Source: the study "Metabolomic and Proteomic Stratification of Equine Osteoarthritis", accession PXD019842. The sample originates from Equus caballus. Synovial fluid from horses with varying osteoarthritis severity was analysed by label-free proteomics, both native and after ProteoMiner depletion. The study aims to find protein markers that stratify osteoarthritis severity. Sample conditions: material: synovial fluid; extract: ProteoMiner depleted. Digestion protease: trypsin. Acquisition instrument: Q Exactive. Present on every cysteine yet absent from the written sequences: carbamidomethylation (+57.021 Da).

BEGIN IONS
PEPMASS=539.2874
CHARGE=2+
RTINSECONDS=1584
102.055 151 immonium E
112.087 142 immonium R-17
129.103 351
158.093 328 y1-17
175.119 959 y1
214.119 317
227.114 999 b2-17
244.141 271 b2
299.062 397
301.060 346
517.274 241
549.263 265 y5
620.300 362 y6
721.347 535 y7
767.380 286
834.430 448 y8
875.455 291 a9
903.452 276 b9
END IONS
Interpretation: SRITAGTSER (99%)
Modified residues: none
Precursor mass error: +2.6 ppm
Intensity explained: 72%
Bonds covered: 5 of 9
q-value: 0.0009
Taxon: Equus caballus
Neutral mass: 1076.560 Da
Order taken from the database: S1-R2, G6-E9